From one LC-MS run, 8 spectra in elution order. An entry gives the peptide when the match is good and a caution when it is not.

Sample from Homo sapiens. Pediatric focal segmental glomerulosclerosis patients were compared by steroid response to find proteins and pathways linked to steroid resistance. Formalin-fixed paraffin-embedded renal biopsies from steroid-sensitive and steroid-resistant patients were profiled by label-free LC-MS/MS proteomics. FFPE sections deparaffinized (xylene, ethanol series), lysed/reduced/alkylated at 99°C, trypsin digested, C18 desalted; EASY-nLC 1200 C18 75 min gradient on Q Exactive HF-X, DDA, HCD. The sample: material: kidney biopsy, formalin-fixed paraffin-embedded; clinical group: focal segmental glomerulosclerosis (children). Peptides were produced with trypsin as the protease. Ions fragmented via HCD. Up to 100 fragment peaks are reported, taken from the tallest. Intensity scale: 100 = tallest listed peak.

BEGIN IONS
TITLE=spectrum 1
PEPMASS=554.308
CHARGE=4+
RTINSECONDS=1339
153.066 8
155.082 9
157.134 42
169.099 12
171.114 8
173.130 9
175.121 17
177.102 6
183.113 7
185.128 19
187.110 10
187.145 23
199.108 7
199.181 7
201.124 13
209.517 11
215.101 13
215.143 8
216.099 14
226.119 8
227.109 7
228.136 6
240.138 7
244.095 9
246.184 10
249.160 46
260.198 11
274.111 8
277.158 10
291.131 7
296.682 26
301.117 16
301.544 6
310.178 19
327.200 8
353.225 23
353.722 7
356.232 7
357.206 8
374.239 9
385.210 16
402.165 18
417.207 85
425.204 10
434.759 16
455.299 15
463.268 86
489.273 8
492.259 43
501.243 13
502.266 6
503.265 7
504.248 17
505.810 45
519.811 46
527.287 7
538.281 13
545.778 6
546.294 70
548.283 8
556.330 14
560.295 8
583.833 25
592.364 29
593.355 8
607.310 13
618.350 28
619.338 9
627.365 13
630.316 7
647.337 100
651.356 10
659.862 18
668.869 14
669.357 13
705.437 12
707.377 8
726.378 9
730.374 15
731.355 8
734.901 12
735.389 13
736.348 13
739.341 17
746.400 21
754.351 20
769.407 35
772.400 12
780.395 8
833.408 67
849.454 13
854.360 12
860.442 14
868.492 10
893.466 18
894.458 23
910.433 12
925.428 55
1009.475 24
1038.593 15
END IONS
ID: K[+14.0157]AGIAHLYGIAGSTNVTGDQVK
Confidence: moderate
Other contenders: n/a
Fragment assignments: y2 at 246.18, y3 at 374.24, y4 at 489.27, y5 at 546.29, y6 at 647.34, y7 at 746.40, y8 at 860.44, b5 at 455.30, b6 at 592.36, b6^2+ at 296.68, b7 at 705.44, b7^2+ at 353.23, b8 at 868.49, b8^2+ at 434.76, b9^2+ at 463.27, b10 at 1038.59, b10^2+ at 519.81, b12^2+ at 583.83, b13^2+ at 627.37, b15^2+ at 734.90, y3-H2O at 356.23, y6-NH3 at 630.32, b13-H2O^2+ at 618.35, b14-H2O^2+ at 668.87, b14-NH3^2+ at 669.36, b15-NH3^2+ at 726.38, int AGS at 216.10, int GDQ at 301.12, int TGDQ at 402.17

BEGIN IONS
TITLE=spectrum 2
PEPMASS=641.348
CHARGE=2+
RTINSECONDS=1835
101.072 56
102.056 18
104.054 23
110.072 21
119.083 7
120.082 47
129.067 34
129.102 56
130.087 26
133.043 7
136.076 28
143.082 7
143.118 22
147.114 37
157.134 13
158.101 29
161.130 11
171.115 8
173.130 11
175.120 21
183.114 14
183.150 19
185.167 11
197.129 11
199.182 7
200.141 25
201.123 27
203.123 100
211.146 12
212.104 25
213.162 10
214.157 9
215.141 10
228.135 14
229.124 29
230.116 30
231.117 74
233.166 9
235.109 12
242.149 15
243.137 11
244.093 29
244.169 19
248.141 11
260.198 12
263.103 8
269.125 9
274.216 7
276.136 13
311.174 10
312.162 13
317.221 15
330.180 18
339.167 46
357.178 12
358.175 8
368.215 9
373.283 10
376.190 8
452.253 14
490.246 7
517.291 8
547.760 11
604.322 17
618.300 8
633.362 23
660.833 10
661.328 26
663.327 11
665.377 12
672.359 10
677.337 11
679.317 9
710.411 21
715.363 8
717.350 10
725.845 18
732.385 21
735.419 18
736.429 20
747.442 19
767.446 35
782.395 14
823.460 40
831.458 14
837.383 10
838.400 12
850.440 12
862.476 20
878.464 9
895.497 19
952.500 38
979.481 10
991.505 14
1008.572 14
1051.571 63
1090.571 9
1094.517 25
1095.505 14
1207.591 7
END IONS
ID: MVVESAYE[+14.0157]VIK
Confidence: low
Other contenders: n/a
Fragment assignments: y1 at 147.11, y2 at 260.20, y6 at 736.43, y7 at 823.46, y8 at 952.50, y9 at 1051.57, b2 at 231.12, y1-H2O at 129.10, y1-NH3 at 130.09, a2 at 203.12, imm(E) at 102.06, imm(M) at 104.05, imm(Y) at 136.08

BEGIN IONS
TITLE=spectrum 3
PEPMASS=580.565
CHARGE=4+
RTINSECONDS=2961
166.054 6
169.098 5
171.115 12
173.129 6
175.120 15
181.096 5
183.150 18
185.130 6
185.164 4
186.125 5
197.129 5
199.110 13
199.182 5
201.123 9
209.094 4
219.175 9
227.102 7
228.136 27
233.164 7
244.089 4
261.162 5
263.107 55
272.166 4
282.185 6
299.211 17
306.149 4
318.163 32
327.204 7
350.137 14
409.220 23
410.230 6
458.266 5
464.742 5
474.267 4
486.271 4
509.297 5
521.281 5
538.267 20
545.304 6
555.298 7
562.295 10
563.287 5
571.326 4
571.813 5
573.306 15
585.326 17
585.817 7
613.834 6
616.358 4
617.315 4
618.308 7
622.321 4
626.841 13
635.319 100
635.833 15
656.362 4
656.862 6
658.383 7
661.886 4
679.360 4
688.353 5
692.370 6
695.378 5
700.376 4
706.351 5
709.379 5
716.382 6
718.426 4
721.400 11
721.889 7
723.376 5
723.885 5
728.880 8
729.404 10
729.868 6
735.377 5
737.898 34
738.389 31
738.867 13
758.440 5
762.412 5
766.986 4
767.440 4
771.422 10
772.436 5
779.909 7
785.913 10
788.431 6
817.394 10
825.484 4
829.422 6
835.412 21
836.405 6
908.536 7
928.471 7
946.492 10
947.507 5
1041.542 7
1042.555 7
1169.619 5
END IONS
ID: YSEGIK[+14.0157]HVLQTFGPIPEFSR
Confidence: moderate
Other contenders: YSE[+14.0157]GIKHVLQTFGPIPEFSR, very low
The fragments leave the site open.
Protein's organism: Homo sapiens
Fragment assignments (best match): y1 at 175.12, y3 at 409.22, y4 at 538.27, y5 at 635.32, y5^2+ at 318.16, b6 at 692.37, b7 at 829.42, b8 at 928.47, b8^2+ at 464.74, b9^2+ at 521.28, b10 at 1169.62, b10^2+ at 585.33, b11^2+ at 635.83, b12^2+ at 709.38, b13^2+ at 737.90, y5-H2O at 617.32, b11-H2O^2+ at 626.84, b12-H2O^2+ at 700.38, b13-H2O^2+ at 728.88, b17-NH3^2+ at 947.51

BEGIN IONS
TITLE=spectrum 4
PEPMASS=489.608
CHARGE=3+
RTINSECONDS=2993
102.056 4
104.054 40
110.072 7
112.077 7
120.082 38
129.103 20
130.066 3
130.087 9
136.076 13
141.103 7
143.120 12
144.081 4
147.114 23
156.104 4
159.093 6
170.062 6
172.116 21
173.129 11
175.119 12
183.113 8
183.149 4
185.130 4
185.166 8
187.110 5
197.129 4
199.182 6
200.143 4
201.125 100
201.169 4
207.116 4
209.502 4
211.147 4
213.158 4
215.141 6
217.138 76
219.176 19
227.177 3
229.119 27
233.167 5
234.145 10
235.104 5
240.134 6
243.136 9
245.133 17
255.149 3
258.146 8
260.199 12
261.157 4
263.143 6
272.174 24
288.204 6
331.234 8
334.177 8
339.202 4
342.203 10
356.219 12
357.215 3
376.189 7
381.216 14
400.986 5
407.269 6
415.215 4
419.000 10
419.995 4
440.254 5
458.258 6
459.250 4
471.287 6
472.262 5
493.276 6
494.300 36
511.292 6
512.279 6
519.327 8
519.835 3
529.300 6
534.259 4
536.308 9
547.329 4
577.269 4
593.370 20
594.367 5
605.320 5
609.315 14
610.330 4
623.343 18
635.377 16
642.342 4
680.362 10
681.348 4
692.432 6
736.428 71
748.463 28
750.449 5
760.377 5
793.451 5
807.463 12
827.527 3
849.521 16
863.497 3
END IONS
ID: K[+27.9949]TVTAMDVVYALK
Confidence: moderate
Other contenders: [+27.9949]-KTVTAMDVVYALK, very low
The fragments leave the site open.
Protein's organism: Homo sapiens
Fragment assignments (best match): y1 at 147.11, y2 at 260.20, y3 at 331.23, y4 at 494.30, y5 at 593.37, y6 at 692.43, y7 at 807.46, b2 at 258.15, b3 at 357.22, b4 at 458.26, b5 at 529.30, y1-NH3 at 130.09, b2-H2O at 240.13, b3-H2O at 339.20, b4-H2O at 440.25, b5-H2O at 511.29, b5-NH3 at 512.28, a1 at 129.10, int VYA at 334.18, imm(M) at 104.05, imm(Y) at 136.08

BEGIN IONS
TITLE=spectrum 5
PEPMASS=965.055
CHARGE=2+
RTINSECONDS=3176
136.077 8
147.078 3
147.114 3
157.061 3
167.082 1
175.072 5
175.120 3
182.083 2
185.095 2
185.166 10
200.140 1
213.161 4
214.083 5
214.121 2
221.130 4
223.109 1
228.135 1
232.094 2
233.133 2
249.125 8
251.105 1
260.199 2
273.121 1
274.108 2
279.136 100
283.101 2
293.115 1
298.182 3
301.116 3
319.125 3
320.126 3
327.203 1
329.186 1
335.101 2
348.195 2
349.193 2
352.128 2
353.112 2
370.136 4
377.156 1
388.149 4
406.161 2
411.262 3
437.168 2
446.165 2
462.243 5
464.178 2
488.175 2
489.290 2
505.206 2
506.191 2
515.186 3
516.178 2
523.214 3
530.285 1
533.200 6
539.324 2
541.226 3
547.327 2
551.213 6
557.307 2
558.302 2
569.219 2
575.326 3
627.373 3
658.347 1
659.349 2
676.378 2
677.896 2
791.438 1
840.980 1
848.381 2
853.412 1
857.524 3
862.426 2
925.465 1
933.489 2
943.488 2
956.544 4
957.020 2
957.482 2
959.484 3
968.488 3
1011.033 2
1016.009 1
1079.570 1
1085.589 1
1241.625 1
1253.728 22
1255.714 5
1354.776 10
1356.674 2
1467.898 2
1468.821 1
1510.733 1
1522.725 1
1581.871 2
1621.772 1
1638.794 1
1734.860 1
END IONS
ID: TFVNITPAEVGVLVGK[+14.0157]DR
Confidence: very low
Other contenders: n/a
Fragment assignments: y1 at 175.12, y4 at 489.29, y8 at 857.52, y12 at 1253.73, y12^2+ at 627.37, y13 at 1354.78, y13^2+ at 677.90, y15 at 1581.87, y15^2+ at 791.44, y16^2+ at 840.98, b2 at 249.13, b3 at 348.20, b4 at 462.24, b5 at 575.33, b6 at 676.38, y2-NH3 at 273.12, b5-H2O at 557.31, b5-NH3 at 558.30, b6-H2O at 658.35, b6-NH3 at 659.35, a2 at 221.13, a5 at 547.33, prec-NH3^2+ at 956.54, int VNI at 327.20, int NIT at 329.19

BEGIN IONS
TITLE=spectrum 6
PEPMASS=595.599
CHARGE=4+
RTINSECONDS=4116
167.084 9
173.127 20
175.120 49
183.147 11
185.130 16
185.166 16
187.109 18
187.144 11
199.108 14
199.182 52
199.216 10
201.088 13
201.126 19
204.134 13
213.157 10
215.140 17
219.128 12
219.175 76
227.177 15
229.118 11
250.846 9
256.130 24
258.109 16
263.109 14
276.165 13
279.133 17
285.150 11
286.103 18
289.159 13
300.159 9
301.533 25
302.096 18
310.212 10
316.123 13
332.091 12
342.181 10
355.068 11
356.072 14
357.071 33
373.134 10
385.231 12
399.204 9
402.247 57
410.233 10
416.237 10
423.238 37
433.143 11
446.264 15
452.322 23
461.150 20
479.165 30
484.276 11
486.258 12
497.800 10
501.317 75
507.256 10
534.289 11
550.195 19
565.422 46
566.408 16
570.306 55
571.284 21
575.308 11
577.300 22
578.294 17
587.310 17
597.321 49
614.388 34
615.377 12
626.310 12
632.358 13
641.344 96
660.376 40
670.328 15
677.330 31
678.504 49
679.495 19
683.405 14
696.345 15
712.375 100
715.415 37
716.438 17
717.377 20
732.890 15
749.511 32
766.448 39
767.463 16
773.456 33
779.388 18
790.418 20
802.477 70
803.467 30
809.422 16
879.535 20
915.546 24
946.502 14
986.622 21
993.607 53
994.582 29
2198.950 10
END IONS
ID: K[+14.0157]PLVIIAEDVDGEALSTLVLNR
Confidence: very low
Other contenders: n/a
Fragment assignments: y1 at 175.12, y2 at 289.16, y3 at 402.25, y4 at 501.32, y5 at 614.39, y7 at 802.48, y8 at 915.55, b4 at 452.32, b6 at 678.50, b9 at 993.61, b14^2+ at 732.89

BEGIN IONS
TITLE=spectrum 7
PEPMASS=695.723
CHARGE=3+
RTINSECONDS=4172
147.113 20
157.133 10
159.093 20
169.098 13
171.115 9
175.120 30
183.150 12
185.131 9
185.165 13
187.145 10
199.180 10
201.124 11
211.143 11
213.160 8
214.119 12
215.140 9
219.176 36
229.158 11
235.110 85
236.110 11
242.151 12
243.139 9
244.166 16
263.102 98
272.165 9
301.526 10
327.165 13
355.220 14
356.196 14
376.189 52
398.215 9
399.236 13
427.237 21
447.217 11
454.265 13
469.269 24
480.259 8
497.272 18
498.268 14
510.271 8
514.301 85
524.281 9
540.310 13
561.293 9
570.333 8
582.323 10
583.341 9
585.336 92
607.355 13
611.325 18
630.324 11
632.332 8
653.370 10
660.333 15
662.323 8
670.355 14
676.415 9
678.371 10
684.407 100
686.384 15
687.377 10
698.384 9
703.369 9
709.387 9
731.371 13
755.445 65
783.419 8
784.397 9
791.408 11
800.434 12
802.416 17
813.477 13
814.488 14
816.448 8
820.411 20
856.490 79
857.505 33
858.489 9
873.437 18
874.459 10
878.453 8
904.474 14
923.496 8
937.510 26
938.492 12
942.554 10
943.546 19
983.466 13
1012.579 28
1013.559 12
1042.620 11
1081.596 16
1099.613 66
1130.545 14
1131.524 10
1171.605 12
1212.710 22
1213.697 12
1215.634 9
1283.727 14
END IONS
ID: DFLAGGVAAAISK[+27.9949]TAVAPIER
Confidence: high
Other contenders: n/a
Theoretical neutral mass: 2084.1266 Da
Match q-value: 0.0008
Protein's organism: Homo sapiens
Fragment assignments: y1 at 175.12, y4 at 514.30, y5 at 585.34, y6 at 684.41, y7 at 755.45, y8 at 856.49, y9 at 1012.58, y10 at 1099.61, y11 at 1212.71, y12 at 1283.73, b2 at 263.10, b3 at 376.19, b4 at 447.22, b7 at 660.33, b8 at 731.37, b9 at 802.42, b10 at 873.44, y3-H2O at 399.24, y4-NH3 at 497.27, y10-H2O at 1081.60, b9-H2O at 784.40, a2 at 235.11, int LA-CO at 157.13, int AP at 169.10, int VA at 171.12, int PI-CO at 183.15, int LA at 185.13, int IS at 201.12, int PI at 211.14, int GGV at 214.12, int LAG at 242.15, a2 isotope at 236.11

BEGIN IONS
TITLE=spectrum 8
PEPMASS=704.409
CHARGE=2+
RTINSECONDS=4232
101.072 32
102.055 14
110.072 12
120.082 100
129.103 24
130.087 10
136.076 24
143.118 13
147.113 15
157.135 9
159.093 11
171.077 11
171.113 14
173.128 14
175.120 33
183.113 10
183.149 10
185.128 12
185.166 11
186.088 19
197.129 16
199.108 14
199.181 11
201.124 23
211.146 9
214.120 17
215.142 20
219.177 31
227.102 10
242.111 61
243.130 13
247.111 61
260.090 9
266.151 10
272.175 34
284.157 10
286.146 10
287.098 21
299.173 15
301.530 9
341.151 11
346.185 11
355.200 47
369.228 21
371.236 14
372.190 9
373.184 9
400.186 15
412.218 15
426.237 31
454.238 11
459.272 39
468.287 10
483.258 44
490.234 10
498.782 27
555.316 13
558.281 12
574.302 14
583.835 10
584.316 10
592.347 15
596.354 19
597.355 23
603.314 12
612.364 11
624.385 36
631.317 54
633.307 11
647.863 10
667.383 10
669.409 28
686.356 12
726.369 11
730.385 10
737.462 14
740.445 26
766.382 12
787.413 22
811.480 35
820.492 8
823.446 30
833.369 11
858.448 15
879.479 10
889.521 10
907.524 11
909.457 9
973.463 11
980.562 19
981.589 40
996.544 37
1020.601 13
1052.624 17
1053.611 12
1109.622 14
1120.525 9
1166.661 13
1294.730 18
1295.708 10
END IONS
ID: [+57.0215]-AGLQFPVGRIHR
Confidence: very low
Other contenders: n/a
Fragment assignments: y1 at 175.12, y6 at 737.46, y6^2+ at 369.23, y8 at 981.59, y9 at 1109.62, y9^2+ at 555.32, b2 at 186.09, b3 at 299.17, b5 at 574.30, a1 at 101.07, imm(H) at 110.07, imm(F) at 120.08